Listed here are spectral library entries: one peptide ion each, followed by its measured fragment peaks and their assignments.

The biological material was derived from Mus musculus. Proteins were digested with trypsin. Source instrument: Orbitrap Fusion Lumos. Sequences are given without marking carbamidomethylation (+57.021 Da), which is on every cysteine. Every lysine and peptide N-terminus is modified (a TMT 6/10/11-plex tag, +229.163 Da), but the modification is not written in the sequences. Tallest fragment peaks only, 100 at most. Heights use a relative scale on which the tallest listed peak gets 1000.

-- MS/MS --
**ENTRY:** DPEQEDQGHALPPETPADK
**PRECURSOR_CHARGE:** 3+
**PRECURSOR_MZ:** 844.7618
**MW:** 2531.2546
"m/z","height","ion"
"167.093","235",""
"178.706","157",""
"230.170","947","whole tag"
"273.212","280",""
"286.791","153",""
"328.150","228","int PET"
"345.198","632","b1"
"376.276","808","y1"
"425.204","227","int PPET"
"478.266","167",""
"527.999","195",""
"570.357","255",""
"571.291","331","b3"
"596.649","183",""
"610.778","229",""
"611.197","287",""
"611.275","234",""
"619.285","399",""
"619.789","443",""
"633.785","234",""
"659.394","1000","y4"
"669.301","198",""
"699.352","217","b4"
"760.437","203","y5"
"943.420","686","b6"
"986.534","445","y7"
"1071.477","357","b7"
"1083.590","363","y8"
"1128.500","910","b8"
"1265.548","196","b9"
Estimated confidence: very high